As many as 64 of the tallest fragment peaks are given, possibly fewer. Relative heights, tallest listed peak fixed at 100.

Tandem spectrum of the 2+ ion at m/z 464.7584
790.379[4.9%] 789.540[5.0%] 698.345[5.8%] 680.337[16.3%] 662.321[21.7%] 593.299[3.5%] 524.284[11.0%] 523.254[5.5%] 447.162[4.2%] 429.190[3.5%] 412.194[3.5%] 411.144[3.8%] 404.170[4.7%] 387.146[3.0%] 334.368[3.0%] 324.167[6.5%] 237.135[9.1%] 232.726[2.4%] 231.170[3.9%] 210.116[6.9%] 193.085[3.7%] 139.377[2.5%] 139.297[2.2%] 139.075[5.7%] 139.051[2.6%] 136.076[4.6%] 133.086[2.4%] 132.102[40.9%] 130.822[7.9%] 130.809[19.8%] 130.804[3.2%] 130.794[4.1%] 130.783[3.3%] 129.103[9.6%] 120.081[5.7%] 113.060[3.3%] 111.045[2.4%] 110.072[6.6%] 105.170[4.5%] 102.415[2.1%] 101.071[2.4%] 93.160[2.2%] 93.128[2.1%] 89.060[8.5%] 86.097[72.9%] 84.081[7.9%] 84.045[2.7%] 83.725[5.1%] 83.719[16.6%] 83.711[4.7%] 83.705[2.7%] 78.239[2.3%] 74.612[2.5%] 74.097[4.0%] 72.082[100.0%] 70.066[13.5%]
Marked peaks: 72.082 [immonium V], 86.097 [immonium L/I], 110.072 [immonium H], 132.102 [y1], 231.170 [y2], 237.135 [b2], 324.167 [b3], 524.284 [b5], 593.299 [b6-H2O], 680.337 [b7-H2O], 698.345 [b7]
Matches:
- VHSSLSSVL | 0.99
PTMs: none
Chemical formula: C40H69N11O14
Mass error: -0.3 ppm
Bond coverage: 5 of 8
Protein: Oxysterol-binding protein-related protein 7 (OSBPL7, Q9BZF2)
Residues: 310-318
Order not shown by the fragments: V1-H2, S4-L5

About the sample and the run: Species: Homo sapiens. Experimental condition: material: leukemic blasts; clinical group: acute myeloid leukemia; extract: MHC class I peptides. The workflow contained no protease digestion step. Instrument of acquisition: Q Exactive HF.